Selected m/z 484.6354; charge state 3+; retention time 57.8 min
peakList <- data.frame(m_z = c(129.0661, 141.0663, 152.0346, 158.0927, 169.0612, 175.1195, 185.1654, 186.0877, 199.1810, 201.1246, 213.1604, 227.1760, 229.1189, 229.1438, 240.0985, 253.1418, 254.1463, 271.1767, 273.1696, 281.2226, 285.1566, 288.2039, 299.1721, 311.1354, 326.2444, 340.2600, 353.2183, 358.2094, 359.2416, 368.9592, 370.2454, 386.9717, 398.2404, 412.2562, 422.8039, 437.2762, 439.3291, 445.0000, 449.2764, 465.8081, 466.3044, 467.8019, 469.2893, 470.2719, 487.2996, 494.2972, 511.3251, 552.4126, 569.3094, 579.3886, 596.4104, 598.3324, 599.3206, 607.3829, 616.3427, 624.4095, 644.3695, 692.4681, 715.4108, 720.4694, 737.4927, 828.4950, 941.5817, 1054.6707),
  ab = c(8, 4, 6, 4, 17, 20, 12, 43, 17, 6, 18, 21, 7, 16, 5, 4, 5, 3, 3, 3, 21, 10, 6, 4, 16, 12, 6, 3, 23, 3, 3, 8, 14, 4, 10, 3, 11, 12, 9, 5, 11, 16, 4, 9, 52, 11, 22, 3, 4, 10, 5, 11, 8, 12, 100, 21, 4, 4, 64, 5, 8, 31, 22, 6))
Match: GQVLILLVEQALR (0.99)
Mods: none; Calculated mass: 1450.8871 Da; Precursor mass error: -1.9 ppm; Bond coverage: 11 of 12; Taxon: Homo sapiens; Neutral mass: 1450.884 Da; Order taken from the database: G1-Q2
Peak identities: 158.09 is a2 | 169.06 is b2-NH3 | 175.12 is y1 | 185.17 is int. VL-CO | 186.09 is b2 | 199.18 is int. LI-CO | 201.12 is int. VE-CO | 213.16 is int. VL | 227.18 is int. LI | 229.12 is int. VE | 271.18 is y2-NH3 | 285.16 is b3 | 288.20 is y2 | 326.24 is int. VLI | 340.26 is int. LIL | 358.21 is y6²⁺ | 359.24 is y3 | 370.25 is a4 | 398.24 is b4 | 439.33 is int. VLIL | 469.29 is y4-H2O | 470.27 is y4-NH3 | 487.30 is y4 | 494.30 is b5-NH3 | 511.33 is b5 | 596.41 is a6 | 598.33 is y5-H2O | 599.32 is y5-NH3 | 607.38 is b6-NH3 | 616.34 is y5 | 624.41 is b6 | 715.41 is y6 | 720.47 is b7-NH3 | 737.49 is b7 | 828.50 is y7 | 941.58 is y8 | 1054.67 is y9

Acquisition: The sample derives from Homo sapiens. Peptides were produced with trypsin as the protease. Frag. method: HCD.